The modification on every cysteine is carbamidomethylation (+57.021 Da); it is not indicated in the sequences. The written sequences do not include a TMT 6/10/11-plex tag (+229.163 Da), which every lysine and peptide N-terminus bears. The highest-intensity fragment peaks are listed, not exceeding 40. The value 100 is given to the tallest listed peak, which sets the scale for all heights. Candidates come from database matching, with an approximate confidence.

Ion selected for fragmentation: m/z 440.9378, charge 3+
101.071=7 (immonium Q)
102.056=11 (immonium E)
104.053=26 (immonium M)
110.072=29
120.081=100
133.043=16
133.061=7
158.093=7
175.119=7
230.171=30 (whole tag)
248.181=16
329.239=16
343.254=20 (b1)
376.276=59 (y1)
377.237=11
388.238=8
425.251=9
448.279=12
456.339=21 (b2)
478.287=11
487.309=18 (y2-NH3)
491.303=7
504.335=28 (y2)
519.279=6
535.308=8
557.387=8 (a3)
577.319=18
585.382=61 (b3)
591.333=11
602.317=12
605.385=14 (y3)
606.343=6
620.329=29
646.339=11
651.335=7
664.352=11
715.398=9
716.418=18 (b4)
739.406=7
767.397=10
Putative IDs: {"LLEMTQK": 0.99}
Mods: only the fixed ones
Calculated mass: 1319.7889 Da
Mass error: +2.1 ppm
Share of listed intensity explained: 45%
Bonds covered: 6 of 6
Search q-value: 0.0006
Source protein: MIA SH3 domain ER export factor 3 (Mia3, A0ABK0LMS4)
Taxon: Rattus norvegicus
Residues the ladder does not order: none

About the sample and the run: The sample was obtained from Rattus norvegicus. The enzyme used for digestion was trypsin. Measured on Q Exactive HF (HCD).